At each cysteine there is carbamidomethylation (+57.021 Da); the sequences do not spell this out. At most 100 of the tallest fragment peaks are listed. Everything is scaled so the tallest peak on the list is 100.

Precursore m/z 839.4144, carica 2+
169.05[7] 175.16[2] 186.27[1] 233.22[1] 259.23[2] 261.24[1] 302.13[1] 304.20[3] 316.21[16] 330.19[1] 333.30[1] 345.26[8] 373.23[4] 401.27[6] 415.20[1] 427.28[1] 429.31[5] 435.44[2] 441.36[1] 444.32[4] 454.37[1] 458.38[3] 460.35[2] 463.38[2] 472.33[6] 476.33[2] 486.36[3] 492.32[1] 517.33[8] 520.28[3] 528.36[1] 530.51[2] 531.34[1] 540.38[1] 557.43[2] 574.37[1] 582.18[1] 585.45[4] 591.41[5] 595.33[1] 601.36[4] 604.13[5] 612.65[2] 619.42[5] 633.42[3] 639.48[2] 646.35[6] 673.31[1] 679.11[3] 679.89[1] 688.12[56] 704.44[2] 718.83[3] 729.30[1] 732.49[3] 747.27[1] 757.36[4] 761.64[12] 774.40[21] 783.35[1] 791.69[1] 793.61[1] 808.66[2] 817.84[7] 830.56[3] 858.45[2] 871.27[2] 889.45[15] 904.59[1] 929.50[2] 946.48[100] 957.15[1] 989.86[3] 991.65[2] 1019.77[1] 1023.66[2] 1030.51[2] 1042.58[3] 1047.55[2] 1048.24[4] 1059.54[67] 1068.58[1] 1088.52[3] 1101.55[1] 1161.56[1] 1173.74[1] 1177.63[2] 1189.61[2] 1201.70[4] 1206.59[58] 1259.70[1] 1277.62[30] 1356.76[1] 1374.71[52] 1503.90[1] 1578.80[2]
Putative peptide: VGFPAFLGDQEGDAVR - firm
Modified residues: none
Elemental formula: C75H112N20O24
Calculated monoisotopic mass: 1676.8158 Da
Bonds covered: 13 of 15
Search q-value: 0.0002
Observed mass: 1676.814 Da
Peaks accounted for: 946.48 y9 | 1059.54 y10 | 1206.59 y11 | 688.12 y13^2+ | 1374.71 y13 | 1277.62 y12 | 774.40 y7 | 889.45 y8 | 761.64 y14^2+ | 345.26 y3 | 517.33 y5 | 401.27 b4 | 646.35 y6 | 472.33 b5 | 619.42 b6 | 591.41 a6 | 373.23 a4 | 444.32 a5 | 1201.70 b12-NH3 | 601.36 b6-H2O | 757.36 y7-NH3 | 830.56 p-H2O^2+ | 732.49 b7 | 304.20 b3 | 1042.58 y10-NH3 | 175.16 y1 | 704.44 a7 | 530.51 y10^2+ | 929.50 y9-NH3 | 1578.80 y15

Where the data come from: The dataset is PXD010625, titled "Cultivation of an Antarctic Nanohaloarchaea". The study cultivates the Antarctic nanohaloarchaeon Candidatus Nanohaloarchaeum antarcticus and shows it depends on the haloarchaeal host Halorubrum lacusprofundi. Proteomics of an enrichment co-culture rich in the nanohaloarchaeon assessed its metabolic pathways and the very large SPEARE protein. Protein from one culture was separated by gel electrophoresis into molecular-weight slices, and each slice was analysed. Conditions of this sample: run type: fraction series; organism: Candidatus Nanohaloarchaeum antarcticus with Halorubrum lacusprofundi (enrichment co-culture); material: cells (whole cell protein extract); extract: SDS-PAGE gel slice, in-gel trypsin digest; fraction: gel slice 52-95 kDa. Proteins were digested with trypsin. Acquisition was done on Orbitrap Fusion Lumos. The fragment scans are low resolution (about ±0.5 m/z).